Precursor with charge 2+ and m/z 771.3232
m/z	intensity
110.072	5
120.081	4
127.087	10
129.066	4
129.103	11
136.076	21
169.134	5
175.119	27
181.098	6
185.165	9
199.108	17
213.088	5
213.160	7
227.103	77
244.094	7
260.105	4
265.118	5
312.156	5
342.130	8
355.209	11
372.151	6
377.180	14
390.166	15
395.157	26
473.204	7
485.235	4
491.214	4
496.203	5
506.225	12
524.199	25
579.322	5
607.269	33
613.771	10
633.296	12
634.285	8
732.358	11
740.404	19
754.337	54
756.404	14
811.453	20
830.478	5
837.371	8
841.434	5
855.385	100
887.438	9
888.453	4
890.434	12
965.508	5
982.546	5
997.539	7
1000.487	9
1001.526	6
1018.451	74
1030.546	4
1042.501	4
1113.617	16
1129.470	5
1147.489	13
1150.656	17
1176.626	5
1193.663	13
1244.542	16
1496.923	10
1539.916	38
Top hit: [-17.0265]-QADPEYTFTESDR
Match confidence: very high
Elemental formula: C66H92N16O27 | Theoretical neutral mass: 1540.6318 Da | Explained intensity: 61% | Backbone bonds with an ion: 9 of 12 | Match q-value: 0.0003 | From protein: Tyrosine--tRNA ligase (tyrS, A0A7H8UIQ3) | Protein's organism: Enterobacter cloacae | Precursor neutral mass: 1540.632 Da | Order taken from the database: Q1-D3, S11-D12
Assignments: 175.119 y1 | 377.180 y3 | 506.225 y4 | 607.269 y5 | 754.337 y6 | 855.385 y7 | 1018.451 y8 | 1147.489 y9 | 1244.542 y10 | 395.157 b4 | 524.199 b5 | 837.371 y7-H2O | 613.771 y10-H2O^2+ | 496.203 a5 | 199.108 int(PE-CO) | 213.088 int(DP) | 227.103 int(PE) | 265.118 int(YT) | 342.130 int(DPE) | 390.166 int(PEY) | 491.214 int(PEYT) | 120.081 imm F | 136.076 imm Y

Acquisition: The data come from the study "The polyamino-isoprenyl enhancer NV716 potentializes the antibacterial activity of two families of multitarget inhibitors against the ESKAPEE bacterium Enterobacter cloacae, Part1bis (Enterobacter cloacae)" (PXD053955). The analysed material came from Enterobacter cloacae. Recorded for this sample: strain: ATCC 23355; material: cell lysate; extract: streptavidin enrichment of click-labelled proteins. The protease here was trypsin. Run on Q Exactive Plus. Peaks come from MaxQuant's processed lists, in which most multiply charged fragments are given as 1+.